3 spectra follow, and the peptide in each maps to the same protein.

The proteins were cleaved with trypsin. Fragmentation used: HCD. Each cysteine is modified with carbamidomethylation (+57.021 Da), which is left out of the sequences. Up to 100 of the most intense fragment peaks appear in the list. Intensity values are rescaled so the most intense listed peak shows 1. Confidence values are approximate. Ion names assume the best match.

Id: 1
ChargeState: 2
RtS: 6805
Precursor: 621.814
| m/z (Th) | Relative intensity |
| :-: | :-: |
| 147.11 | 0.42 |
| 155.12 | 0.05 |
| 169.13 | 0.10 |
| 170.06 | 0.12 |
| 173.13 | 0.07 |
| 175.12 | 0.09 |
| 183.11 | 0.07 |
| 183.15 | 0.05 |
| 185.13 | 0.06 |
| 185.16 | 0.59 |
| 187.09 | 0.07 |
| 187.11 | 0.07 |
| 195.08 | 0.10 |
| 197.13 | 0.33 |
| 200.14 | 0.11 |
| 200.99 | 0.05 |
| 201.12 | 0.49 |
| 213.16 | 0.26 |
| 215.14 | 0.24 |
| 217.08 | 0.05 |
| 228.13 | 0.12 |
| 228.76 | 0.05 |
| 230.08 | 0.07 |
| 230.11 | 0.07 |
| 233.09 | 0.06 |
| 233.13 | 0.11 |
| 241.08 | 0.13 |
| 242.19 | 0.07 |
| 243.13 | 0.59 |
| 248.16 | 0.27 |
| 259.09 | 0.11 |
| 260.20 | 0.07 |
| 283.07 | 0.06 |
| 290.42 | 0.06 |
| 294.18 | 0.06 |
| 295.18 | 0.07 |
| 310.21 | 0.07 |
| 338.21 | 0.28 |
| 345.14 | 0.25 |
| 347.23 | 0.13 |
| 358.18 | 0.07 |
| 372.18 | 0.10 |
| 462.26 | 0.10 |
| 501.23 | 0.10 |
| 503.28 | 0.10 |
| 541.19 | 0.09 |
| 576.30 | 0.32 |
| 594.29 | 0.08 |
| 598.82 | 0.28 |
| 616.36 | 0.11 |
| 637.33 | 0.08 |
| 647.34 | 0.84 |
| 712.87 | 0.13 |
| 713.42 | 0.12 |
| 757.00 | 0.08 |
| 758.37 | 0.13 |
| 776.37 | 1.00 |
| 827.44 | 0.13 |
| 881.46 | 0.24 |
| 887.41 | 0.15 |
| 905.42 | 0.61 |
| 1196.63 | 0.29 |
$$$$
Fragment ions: 147.11 = y1 +K, 248.16 = y2 +T, 347.23 = y3 +V, 462.26 = y4 +D, 576.30 = y5 +N, 647.34 = y6 +A, 776.37 = y7 +E, 905.42 = y8 +E, 338.21 = b3 +[-17.0265]-QIL, 758.37 = y7-H2O, 887.41 = y8-H2O, 197.13 = a2, 310.21 = a3, 173.13 = internal VT-CO, 183.11 = internal VT-H2O, 201.12 = internal VT, 215.14 = internal LE-CO, 230.08 = internal ND, 241.08 = internal EE-H2O, 243.13 = internal LE, 259.09 = internal EE, 372.18 = internal LEE
Proposed peptides:
#1 [-17.0265]-QILEEANDVTK [99%]

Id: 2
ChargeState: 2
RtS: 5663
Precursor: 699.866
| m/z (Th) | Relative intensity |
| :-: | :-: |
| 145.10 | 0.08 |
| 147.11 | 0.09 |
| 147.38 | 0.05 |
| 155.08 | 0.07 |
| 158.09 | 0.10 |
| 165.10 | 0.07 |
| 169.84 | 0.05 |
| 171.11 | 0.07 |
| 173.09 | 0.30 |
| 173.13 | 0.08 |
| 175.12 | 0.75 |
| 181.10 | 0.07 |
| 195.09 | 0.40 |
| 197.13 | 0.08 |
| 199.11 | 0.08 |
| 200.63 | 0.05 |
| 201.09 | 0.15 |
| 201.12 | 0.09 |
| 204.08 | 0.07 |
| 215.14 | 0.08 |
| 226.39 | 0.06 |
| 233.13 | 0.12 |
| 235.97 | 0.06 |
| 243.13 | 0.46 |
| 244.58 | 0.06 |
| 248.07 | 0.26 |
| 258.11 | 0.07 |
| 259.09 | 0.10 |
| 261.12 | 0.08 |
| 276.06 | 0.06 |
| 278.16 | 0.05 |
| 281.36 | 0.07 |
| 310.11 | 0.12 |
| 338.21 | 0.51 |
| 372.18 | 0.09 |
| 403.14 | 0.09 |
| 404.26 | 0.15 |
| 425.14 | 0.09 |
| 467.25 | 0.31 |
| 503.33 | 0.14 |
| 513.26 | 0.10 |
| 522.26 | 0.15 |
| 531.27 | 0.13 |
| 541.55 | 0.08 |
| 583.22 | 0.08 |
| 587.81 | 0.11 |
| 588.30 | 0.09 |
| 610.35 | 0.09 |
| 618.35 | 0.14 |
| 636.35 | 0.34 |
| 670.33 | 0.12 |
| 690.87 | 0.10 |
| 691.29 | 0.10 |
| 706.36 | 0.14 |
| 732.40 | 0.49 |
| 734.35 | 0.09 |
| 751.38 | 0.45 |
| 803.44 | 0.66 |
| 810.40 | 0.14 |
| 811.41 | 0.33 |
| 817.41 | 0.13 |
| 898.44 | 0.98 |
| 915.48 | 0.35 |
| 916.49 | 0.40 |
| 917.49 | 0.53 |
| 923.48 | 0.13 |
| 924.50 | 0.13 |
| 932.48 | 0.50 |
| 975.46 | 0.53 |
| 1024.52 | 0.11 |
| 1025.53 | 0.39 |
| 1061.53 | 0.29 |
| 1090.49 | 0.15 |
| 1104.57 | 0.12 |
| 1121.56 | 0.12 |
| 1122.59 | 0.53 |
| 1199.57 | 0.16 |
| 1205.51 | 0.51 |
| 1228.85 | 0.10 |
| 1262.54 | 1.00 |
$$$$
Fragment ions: 175.12 = y1 +R, 404.26 = y3 +TK, 503.33 = y4 +V, 618.35 = y5 +D, 732.40 = y6 +N, 803.44 = y7 +A, 932.48 = y8 +E, 1061.53 = y9 +E, 531.27 = y9++, 587.81 = y10++ +L, 338.21 = b3 +[-17.0265]-QIL, 467.25 = b4 +E, 158.09 = y1-NH3, 522.26 = y9-H2O++, 197.13 = a2, 372.18 = internal LEE
Proposed peptides:
#1 [-17.0265]-QILEEANDVTKR [99%]
Looks chimeric with: HGDDSAFGAYFGR [z=2] - 195.09 = b2, 425.14 = b4, 670.33 = y6, 975.46 = y9, 1262.54 = y12

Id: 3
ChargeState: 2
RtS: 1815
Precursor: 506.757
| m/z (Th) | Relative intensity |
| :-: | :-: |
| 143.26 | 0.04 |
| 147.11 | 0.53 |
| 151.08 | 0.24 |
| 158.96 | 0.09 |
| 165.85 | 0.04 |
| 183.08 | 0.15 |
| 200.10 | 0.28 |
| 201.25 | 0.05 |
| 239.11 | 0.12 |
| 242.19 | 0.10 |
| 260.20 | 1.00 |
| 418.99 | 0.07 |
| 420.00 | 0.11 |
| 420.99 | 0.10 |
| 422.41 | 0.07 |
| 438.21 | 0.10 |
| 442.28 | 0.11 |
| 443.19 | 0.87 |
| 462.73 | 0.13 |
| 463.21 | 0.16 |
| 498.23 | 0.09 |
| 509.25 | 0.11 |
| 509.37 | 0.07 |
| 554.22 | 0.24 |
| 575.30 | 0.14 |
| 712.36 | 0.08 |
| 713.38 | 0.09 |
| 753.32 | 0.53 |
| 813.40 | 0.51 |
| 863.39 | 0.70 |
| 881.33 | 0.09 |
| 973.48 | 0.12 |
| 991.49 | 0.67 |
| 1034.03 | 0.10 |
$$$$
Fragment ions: 147.11 = y1 +K, 260.20 = y2 +L, 575.30 = y5 +AED, 712.36 = y6 +H, 813.40 = y7 +T, 200.10 = b2 +AQ, 438.21 = b4 +TH, 509.25 = b5 +A, 753.32 = b7 +ED, 242.19 = y2-H2O, 462.73 = y8-NH3++, 183.08 = b2-NH3, 498.23 = precursor-NH3++, 239.11 = internal TH
Proposed peptides:
#1 AQTHAEDLK [99%]

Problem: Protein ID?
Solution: ATP synthase subunit b (atpF, Q6MGM3, Bdellovibrio bacteriovorus).

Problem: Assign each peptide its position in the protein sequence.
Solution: AQTHAEDLK (107-115), QILEEANDVTK (117-127), QILEEANDVTKR (117-128).

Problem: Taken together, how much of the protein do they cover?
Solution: Residue count: 21 covered of 186 total (11%).